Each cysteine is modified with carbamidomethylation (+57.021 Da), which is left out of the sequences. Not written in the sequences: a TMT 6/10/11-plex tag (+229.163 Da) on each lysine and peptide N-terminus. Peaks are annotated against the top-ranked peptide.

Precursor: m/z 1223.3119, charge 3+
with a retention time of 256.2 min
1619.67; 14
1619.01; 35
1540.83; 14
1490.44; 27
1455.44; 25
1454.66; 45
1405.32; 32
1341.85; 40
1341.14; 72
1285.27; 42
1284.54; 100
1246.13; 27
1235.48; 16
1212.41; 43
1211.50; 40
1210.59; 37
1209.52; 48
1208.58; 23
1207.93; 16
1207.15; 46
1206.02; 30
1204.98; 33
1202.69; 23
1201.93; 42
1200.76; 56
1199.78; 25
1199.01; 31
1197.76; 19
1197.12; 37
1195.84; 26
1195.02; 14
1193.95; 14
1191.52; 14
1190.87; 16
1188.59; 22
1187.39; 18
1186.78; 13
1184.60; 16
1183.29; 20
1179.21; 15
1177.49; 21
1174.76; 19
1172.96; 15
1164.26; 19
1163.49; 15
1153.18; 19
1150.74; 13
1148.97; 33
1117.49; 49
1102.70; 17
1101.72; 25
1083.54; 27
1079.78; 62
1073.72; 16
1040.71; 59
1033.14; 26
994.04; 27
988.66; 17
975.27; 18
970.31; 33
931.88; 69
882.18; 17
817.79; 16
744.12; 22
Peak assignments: 988.66 (y10), 1101.72 (y11), 1200.76 (y12), 744.12 (b9(2+)), 817.79 (b10(2+)), 882.18 (b11(2+)), 931.88 (b12(2+)), 975.27 (b13(2+)), 1148.97 (b16(2+)), 1199.01 (b17(2+)), 1284.54 (b19(2+)), 1341.14 (b20(2+)), 1454.66 (b22(2+)), 1083.54 (b15(2+) or y11-H2O), 1102.70 (y11 iso1), 1201.93 (y12 iso1)
Peptide: DLQEDKEAVFEVSDTMTAVLQVATGVISTL
How sure: 80%

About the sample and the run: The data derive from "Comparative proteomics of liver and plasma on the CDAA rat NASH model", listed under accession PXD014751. Species: Rattus norvegicus. Experimental condition: strain: Han Wistar (RjHan:WI); time: 12 weeks on diet; diet: CDAA and CSAA animals mixed in one TMT plex. Enzyme used for proteolysis: trypsin. Acquisition details: instrument Orbitrap Fusion Lumos, fragmentation CID. The fragment scans are low resolution (about ±0.5 m/z).